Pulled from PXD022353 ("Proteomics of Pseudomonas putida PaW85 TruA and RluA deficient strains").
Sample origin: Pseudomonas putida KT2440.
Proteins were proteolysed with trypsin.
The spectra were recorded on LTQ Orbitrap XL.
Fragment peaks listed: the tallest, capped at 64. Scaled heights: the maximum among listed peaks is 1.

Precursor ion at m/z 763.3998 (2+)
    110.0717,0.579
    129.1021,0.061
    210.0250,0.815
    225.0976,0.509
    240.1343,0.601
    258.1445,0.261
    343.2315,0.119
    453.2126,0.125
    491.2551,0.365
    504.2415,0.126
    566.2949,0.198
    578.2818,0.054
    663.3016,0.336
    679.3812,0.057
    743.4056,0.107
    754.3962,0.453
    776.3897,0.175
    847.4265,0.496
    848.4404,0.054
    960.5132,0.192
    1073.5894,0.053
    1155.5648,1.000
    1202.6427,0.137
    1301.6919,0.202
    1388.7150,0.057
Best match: HSVELIAIGN[Deamidated]GTASR
Estimated probability: 98%
Other candidates: none close
Formula: C64H108N20O23
Calculated monoisotopic mass: 1524.7896 Da
Precursor mass error: -3.0 ppm
Share of listed intensity explained: 55%
Backbone bonds with an ion: 9 of 14
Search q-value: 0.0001
From protein: Transcriptional accessory protein (yhgF, Q88R88)
Species: Pseudomonas putida
Observed mass: 1524.785 Da
Order not shown by the fragments: G9-N10, G11-R15
Assigned peaks: imm. H (110.0717), b2 (225.0976), b4 (453.2126), y5 (491.2551), b5 (566.2949), y7 (663.3016), b6 (679.3812), precursor-H2O++ (754.3962), y8 (776.3897), y9 (847.4265), y10 (960.5132), y11 (1073.5894), y12 (1202.6427), y13 (1301.6919), y14 (1388.7150)